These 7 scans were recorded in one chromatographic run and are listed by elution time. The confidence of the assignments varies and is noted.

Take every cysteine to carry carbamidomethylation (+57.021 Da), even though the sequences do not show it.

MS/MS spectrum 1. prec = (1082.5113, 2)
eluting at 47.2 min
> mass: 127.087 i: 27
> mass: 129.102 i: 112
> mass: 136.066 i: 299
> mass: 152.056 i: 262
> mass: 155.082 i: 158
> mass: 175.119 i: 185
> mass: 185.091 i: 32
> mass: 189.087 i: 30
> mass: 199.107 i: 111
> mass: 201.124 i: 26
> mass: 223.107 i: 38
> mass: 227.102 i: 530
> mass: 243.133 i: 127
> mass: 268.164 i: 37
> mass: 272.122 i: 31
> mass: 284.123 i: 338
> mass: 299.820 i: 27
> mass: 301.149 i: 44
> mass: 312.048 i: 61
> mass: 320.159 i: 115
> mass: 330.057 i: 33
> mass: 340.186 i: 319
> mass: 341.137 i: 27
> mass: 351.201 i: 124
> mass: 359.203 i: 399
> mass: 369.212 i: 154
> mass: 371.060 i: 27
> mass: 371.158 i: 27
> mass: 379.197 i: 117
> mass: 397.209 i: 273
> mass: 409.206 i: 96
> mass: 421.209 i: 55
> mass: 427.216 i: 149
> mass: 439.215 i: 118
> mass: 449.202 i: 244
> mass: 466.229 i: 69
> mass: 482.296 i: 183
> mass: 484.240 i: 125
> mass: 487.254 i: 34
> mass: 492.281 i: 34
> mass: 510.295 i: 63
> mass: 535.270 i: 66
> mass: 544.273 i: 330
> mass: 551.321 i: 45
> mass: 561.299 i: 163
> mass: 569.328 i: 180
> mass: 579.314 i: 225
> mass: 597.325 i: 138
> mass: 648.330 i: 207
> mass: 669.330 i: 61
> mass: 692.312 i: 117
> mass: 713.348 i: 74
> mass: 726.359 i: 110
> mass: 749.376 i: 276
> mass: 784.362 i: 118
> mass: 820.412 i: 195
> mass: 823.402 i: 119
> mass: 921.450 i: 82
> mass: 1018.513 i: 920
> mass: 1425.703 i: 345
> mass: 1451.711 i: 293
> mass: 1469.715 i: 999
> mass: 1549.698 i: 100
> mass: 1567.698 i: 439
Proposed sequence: LGPELSPSPTS(ph)PTATSTTPSR (very likely)
Mods: phosphorylation on S11; Theoretical neutral mass: 2163.0097 Da; Observed mass: 2163.008 Da
Interpreted peaks:
  175.119 y1
  359.203 y3
  561.299 y5
  648.330 y6
  749.376 y7
  820.412 y8
  921.450 y9
  1018.513 y10
  692.312 y13 2+
  1567.698 y15
  784.362 y15 2+
  268.164 b3
  397.209 b4
  510.295 b5
  597.325 b6
  544.273 y5-NH3
  1469.715 y15-H3PO4
  1549.698 y15-H2O
  379.197 b4-H2O
  492.281 b5-H2O
  579.314 b6-H2O
  369.212 a4
  482.296 a5
  569.328 a6
  127.087 int GP-CO
  155.082 int GP
  185.091 int SP
  189.087 int TS
  199.107 int PT
  201.124 int LS
  227.102 int PE
  243.133 int EL
  272.122 int SPS
  284.123 int GPE
  340.186 int PEL
  427.216 int PELS

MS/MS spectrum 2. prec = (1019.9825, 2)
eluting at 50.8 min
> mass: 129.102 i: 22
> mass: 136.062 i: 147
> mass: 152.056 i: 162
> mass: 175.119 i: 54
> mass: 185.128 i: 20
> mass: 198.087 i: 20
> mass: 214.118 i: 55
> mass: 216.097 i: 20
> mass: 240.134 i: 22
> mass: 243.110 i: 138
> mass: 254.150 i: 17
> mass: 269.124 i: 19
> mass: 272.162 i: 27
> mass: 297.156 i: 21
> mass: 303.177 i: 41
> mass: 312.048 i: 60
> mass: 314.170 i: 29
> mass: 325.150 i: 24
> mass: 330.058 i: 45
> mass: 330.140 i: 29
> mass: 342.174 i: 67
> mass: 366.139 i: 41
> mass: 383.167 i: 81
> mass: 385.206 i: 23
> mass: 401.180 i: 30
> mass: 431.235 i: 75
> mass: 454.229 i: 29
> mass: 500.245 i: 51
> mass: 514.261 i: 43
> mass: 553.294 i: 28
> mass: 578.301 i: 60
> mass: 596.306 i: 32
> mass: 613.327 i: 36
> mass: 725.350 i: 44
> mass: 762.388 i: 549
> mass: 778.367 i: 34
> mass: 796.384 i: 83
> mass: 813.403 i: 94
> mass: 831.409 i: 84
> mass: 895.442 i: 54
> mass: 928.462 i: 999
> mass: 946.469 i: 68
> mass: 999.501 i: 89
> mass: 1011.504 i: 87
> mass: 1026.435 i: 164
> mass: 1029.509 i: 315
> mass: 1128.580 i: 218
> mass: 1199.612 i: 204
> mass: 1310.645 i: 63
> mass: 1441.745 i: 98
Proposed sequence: VNQSALEAVTPS(ph)PSFQQR (near certain)
Mods: phosphorylation on S12; Theoretical neutral mass: 2037.9521 Da; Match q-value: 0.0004; Observed mass: 2037.950 Da
Interpreted peaks:
  175.119 y1
  303.177 y2
  431.235 y3
  578.301 y4
  762.388 y6
  1026.435 y8
  214.118 b2
  342.174 b3
  500.245 b5
  613.327 b6
  813.403 b8
  831.409 y7-H3PO4
  928.462 y8-H3PO4
  1029.509 y9-H3PO4
  1128.580 y10-H3PO4
  1199.612 y11-H3PO4
  1441.745 y13-H3PO4
  325.150 b3-NH3
  596.306 b6-NH3
  725.350 b7-NH3
  796.384 b8-NH3
  895.442 b9-NH3
  185.128 int AL
  198.087 int QS-H2O
  216.097 int QS
  243.110 int NQ
  314.170 int ALE
  330.140 int NQS
  385.206 int ALEA
  401.180 int NQSA

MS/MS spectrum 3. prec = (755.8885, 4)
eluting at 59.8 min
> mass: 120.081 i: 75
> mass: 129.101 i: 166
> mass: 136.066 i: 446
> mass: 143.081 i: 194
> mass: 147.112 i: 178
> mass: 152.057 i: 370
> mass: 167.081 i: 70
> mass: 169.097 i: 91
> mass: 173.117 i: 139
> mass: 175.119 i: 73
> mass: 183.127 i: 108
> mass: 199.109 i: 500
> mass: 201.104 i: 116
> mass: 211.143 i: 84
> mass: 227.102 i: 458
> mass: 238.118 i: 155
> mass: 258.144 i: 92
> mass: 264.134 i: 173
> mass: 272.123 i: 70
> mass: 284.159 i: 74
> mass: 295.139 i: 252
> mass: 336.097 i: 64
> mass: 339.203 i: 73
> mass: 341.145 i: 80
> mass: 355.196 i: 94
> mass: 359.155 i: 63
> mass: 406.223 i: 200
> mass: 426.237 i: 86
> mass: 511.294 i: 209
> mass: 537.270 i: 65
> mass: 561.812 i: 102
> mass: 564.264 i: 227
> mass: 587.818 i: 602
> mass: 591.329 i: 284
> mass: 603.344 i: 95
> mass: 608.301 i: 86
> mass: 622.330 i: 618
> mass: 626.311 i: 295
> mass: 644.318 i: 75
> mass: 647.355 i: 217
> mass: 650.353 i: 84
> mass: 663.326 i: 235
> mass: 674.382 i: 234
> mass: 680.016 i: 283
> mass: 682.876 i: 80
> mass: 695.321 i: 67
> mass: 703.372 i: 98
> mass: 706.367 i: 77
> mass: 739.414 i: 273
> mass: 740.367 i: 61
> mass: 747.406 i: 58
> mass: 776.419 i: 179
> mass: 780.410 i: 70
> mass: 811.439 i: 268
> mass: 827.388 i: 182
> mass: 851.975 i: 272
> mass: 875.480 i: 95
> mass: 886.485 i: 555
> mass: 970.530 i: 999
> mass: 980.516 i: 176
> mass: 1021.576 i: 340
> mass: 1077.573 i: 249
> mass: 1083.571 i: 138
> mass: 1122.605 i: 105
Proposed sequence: AAESLTAIPEPAS(ph)PQLLETPIHASQIQK (near certain)
Mods: phosphorylation on S13; Theoretical neutral mass: 3019.5267 Da; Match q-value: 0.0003; Observed mass: 3019.525 Da
Interpreted peaks:
  147.112 y1
  603.344 y5
  674.382 y6
  811.439 y7
  406.223 y7 2+
  1021.576 y9
  511.294 y9 2+
  561.812 y10 2+
  682.876 y12 2+
  739.414 y13 2+
  851.975 y15 2+
  680.016 y18 3+
  143.081 b2
  272.123 b3
  359.155 b4
  644.318 b7
  129.101 y1-H2O
  258.144 y2-NH3
  886.485 y16-H3PO4 2+
  970.530 y18-H3PO4 2+
  1083.571 y20-H3PO4 2+
  341.145 b4-H2O
  626.311 b7-H2O
  169.097 int PA
  199.109 int TP
  211.143 int IP
  227.102 int PE
  336.097 int PAS(ph)
  339.203 int PQL

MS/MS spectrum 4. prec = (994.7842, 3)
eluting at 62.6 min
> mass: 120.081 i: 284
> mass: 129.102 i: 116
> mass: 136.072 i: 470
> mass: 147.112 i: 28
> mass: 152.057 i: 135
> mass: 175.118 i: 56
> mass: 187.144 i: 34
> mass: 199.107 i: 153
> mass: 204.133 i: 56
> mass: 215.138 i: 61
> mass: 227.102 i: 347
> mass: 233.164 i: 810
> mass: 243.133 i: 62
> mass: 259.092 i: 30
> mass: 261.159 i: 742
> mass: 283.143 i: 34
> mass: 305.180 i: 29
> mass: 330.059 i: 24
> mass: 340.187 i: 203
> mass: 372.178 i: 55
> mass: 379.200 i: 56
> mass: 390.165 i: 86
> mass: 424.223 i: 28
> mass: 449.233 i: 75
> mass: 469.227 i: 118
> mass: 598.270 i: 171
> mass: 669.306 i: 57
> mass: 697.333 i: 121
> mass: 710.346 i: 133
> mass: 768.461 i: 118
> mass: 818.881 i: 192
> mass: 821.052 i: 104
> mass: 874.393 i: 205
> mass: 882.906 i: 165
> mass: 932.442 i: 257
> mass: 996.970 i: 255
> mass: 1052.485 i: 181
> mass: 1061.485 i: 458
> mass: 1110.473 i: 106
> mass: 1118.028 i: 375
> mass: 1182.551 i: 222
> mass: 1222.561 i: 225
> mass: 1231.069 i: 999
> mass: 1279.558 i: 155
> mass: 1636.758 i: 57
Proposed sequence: IFYPEIEEVQALDDTERGS(ph)GGFGSTGK (likely) / IFYPEIEEVQALDDT(ph)ERGSGGFGSTGK (long shot)
Localization is not certain.
Observed mass: 2981.331 Da
Interpreted peaks under the best match:
  147.112 y1
  204.133 y2
  305.180 y3
  449.233 y5
  710.346 y8
  1110.473 y21 2+
  261.159 b2
  424.223 b3
  129.102 y1-H2O
  669.306 y14-H3PO4 2+
  1636.758 y17-H3PO4
  818.881 y17-H3PO4 2+
  882.906 y18-H3PO4 2+
  932.442 y19-H3PO4 2+
  996.970 y20-H3PO4 2+
  1061.485 y21-H3PO4 2+
  1118.028 y22-H3PO4 2+
  1182.551 y23-H3PO4 2+
  1231.069 y24-H3PO4 2+
  233.164 a2
  199.107 int PE-CO
  215.138 int EI-CO
  227.102 int PE
  243.133 int EI
  259.092 int EE
  340.187 int PEI
  372.178 int EIE
  390.165 int YPE
  469.227 int PEIE
  598.270 int PEIEE
  697.333 int PEIEEV
  120.081 immonium F

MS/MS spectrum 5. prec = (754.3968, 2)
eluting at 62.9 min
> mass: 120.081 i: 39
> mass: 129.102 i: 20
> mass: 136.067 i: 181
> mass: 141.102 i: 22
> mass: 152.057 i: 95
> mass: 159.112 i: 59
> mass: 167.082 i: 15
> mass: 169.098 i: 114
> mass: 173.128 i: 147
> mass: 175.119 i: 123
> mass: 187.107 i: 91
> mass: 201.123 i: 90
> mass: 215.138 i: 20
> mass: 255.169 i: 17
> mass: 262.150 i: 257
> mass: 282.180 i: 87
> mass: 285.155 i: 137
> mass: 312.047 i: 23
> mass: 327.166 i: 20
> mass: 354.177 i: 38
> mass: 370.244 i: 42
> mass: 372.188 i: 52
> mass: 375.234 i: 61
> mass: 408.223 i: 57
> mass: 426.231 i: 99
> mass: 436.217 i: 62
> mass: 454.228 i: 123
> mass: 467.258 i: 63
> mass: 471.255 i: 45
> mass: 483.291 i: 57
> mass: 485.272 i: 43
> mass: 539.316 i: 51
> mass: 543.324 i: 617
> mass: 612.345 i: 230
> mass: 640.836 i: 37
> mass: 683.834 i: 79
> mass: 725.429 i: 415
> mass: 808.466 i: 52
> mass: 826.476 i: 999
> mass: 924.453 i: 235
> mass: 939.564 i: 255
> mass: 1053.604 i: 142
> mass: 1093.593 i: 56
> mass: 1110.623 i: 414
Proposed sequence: VSIGNITLS(ph)PAISR (near certain)
Mods: phosphorylation on S9; Theoretical neutral mass: 1506.7807 Da; Observed mass: 1506.779 Da
Interpreted peaks:
  175.119 y1
  262.150 y2
  375.234 y3
  543.324 y5
  924.453 y8
  187.107 b2
  471.255 b5
  612.345 y6-H3PO4
  725.429 y7-H3PO4
  826.476 y8-H3PO4
  939.564 y9-H3PO4
  1053.604 y10-H3PO4
  1110.623 y11-H3PO4
  169.098 b2-H2O
  282.180 b3-H2O
  454.228 b5-NH3
  159.112 a2
  173.128 int SI-CO
  201.123 int SI
  215.138 int IT
  285.155 int IGN
  372.188 int SIGN

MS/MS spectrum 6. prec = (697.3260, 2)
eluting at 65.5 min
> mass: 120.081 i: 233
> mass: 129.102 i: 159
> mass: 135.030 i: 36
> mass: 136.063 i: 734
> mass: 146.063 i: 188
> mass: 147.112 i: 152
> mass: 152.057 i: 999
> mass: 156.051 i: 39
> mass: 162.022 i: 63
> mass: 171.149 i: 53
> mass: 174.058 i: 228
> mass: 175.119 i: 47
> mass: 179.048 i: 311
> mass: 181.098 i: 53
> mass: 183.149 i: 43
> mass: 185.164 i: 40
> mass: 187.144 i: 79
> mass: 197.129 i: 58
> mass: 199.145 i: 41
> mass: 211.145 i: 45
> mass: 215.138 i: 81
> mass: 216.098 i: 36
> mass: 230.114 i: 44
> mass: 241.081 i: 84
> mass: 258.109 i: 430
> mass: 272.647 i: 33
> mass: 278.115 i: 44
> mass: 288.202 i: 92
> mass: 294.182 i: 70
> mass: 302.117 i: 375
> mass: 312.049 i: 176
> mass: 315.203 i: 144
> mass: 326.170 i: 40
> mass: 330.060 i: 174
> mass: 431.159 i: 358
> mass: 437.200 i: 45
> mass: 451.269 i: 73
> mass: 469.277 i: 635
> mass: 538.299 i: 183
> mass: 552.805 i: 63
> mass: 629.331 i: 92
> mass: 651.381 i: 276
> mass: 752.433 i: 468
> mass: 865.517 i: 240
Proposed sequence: (ac)-MQELTLS(ph)PGPAK (near certain)
Mods: acetylation on the N-terminus and phosphorylation on S7; Theoretical neutral mass: 1392.6360 Da; Observed mass: 1392.637 Da
Interpreted peaks:
  147.112 y1
  315.203 y3
  469.277 y5
  174.058 b1
  302.117 b2
  431.159 b3
  129.102 y1-H2O
  538.299 y6-H3PO4
  651.381 y7-H3PO4
  752.433 y8-H3PO4
  865.517 y9-H3PO4
  146.063 a1
  187.144 int LT-CO
  197.129 int LT-H2O
  215.138 int LT
  230.114 int QE-CO
  258.109 int QE

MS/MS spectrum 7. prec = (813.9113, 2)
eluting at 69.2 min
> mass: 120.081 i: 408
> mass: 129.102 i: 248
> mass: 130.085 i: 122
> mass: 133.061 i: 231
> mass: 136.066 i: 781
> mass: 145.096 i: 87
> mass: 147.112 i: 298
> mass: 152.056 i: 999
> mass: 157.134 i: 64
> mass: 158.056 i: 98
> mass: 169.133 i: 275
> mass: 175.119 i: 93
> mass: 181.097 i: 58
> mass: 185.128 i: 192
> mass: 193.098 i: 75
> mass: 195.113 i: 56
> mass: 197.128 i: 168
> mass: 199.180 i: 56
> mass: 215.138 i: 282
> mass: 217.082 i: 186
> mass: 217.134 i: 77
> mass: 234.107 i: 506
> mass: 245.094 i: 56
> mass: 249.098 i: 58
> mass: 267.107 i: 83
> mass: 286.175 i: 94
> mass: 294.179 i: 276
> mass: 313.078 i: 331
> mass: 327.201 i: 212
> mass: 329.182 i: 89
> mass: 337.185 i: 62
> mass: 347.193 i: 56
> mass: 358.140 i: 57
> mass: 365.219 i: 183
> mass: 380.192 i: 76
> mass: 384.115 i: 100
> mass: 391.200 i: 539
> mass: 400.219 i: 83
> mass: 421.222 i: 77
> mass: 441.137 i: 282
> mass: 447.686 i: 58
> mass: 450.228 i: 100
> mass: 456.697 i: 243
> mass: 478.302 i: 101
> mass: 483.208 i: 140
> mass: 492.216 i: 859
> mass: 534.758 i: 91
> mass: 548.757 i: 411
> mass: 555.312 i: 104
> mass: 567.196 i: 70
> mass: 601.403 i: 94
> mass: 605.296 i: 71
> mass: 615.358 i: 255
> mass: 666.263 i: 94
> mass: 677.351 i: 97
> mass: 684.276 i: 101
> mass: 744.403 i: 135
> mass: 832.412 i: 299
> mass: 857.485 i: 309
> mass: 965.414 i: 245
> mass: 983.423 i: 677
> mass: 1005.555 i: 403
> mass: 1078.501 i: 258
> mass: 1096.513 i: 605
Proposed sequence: EHM(ox)GNVVEALIALTN (near certain)
Mods: oxidation on M3; Theoretical neutral mass: 1625.8083 Da; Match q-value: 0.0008; Observed mass: 1625.808 Da
Interpreted peaks:
  133.061 y1
  234.107 y2
  347.193 y3
  267.107 b2
  684.276 b6
  456.697 b8 2+
  983.423 b9
  492.216 b9 2+
  1096.513 b10
  548.757 b10 2+
  605.296 b11 2+
  217.082 y2-NH3
  329.182 y3-H2O
  400.219 y4-H2O
  249.098 b2-H2O
  567.196 b5-H2O
  666.263 b6-H2O
  447.686 b8-H2O 2+
  965.414 b9-H2O
  483.208 b9-H2O 2+
  1078.501 b10-H2O
  286.175 int ALT

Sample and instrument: The specimen is from Homo sapiens. Digestion was done with trypsin. The mass spectrometer was Q Exactive Plus.